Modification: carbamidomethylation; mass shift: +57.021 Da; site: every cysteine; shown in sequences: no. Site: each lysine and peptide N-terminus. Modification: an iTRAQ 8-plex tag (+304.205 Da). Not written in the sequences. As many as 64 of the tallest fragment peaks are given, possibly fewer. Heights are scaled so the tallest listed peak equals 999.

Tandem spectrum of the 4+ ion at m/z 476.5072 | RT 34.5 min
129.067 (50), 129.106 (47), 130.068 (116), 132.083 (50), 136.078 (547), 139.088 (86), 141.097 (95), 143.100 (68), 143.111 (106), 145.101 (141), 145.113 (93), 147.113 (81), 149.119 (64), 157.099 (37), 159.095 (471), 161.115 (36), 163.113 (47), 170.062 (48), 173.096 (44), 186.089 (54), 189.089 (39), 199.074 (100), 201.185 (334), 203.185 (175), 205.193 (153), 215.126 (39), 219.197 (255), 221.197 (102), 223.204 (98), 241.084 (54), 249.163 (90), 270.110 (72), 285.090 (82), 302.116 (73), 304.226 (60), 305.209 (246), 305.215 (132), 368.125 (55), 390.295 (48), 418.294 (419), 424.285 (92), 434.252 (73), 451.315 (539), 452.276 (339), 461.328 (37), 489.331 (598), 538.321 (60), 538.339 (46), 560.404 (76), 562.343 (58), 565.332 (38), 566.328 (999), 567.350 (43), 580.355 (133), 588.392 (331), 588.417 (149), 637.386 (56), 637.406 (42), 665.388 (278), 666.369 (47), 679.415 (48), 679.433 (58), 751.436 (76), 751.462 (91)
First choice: FNVWDTAGQEK, firm
Formula: C72[13C]14H131N21[15N]2O25
Calculated mass: 1902.0097 Da
Error: -5.2 ppm
Matched intensity: 30%
Bond coverage: 5 of 10
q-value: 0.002
Order not fixed by the main ion series: W4-Q9
Peaks accounted for: 451.32 y1, 580.36 y2, 452.28 b1, 566.33 b2, 665.39 b3, 562.34 y2-H2O, 424.29 a1, 538.32 a2, 637.39 a3, 305.21 cleaved tag

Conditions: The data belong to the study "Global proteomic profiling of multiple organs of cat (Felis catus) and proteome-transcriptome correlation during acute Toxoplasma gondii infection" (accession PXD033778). Species of origin: Felis catus. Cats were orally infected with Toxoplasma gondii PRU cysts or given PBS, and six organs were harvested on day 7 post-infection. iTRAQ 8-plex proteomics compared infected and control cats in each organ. Sample details: time: 7 days post-infection. The proteins had been digested by trypsin. Acquisition was done on TripleTOF 5600.